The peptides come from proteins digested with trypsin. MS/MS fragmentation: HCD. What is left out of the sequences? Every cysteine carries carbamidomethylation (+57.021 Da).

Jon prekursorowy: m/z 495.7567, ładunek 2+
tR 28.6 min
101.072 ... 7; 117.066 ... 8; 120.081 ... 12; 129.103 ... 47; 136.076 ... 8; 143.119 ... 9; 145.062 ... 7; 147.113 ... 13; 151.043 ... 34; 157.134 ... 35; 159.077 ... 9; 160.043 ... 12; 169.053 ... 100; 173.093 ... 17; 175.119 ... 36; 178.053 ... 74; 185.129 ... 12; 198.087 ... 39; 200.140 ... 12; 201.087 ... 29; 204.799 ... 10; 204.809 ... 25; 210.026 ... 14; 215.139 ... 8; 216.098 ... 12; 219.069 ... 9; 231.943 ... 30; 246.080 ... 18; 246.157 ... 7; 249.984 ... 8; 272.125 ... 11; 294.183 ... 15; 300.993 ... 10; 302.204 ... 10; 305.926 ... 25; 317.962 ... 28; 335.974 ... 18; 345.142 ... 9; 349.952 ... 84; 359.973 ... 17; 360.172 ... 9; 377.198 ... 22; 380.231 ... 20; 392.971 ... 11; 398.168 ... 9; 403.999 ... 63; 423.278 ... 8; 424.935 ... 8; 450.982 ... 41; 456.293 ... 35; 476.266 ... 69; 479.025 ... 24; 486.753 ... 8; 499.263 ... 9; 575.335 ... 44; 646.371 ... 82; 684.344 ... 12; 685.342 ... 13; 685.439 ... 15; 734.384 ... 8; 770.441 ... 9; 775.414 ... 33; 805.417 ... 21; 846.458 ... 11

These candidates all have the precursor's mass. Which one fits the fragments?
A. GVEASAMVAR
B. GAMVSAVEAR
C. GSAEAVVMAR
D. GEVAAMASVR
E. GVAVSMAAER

C, GSAEAVVMAR.

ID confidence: 99%
Fragment assignments: 117.066: a2, 145.062: b2, 175.119: y1, 198.087: b3-H2O, 216.098: b3, 246.157: y2, 272.125: int(AEA), 345.142: b4, 360.172: y3-NH3, 377.198: y3, 398.168: b5-H2O, 476.266: y4, 486.753: parent-H2O^2, 575.335: y5, 646.371: y6, 775.414: y7, 846.458: y8